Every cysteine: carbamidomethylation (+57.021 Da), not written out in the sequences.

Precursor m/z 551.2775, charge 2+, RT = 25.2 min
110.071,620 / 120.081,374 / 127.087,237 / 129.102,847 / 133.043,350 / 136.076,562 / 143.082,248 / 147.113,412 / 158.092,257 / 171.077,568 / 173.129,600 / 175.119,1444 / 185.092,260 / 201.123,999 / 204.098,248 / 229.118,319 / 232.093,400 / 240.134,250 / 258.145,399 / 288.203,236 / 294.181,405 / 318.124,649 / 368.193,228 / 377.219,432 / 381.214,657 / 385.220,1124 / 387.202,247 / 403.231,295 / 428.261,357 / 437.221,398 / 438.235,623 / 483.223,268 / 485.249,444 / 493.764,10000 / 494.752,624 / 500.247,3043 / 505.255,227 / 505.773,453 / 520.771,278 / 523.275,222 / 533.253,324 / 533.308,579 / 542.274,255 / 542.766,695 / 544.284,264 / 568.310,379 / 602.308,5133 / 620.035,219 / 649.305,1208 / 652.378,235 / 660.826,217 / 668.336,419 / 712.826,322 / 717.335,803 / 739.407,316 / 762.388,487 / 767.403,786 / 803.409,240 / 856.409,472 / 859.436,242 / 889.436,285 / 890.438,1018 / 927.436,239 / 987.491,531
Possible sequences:
1. DLRDPAVCR: 99%
Modified residues: only the fixed ones | Chemical formula: C44H76N16O15S | Precursor error: +0.7 ppm | Matched intensity: 62% | Source protein: Laminin subunit beta-2 (LAMB2, P55268) | Location: 400-408 | Neutral mass: 1100.540 Da
Fragment assignments: {"y8^2+": 493.764, "y5": 602.308, "b4": 500.247, "y1": 175.119, "b3": 385.220, "a2": 201.123, "y6": 717.335, "b7": 767.403, "prec-NH3^2+": 542.766, "y2-NH3": 318.124, "y7-NH3": 856.409, "y8-NH3^2+": 485.249, "b6": 668.336, "y7^2+": 437.221, "imm. C(cam)": 133.043, "b2": 229.118, "a7": 739.407, "b4-NH3": 483.223, "y1-NH3": 158.092, "prec-H2O^2+": 542.274, "b8": 927.436, "b3-NH3": 368.193, "y4": 505.255}

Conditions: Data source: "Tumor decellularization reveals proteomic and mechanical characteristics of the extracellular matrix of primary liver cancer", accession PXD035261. Sample: Homo sapiens. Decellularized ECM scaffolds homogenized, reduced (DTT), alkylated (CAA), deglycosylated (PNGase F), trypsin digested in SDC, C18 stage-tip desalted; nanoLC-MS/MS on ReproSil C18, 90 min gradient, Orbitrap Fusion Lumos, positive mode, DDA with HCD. The peptides come from proteins digested with trypsin. The fragmentation method was HCD, and the measurements were made on Orbitrap Fusion Lumos.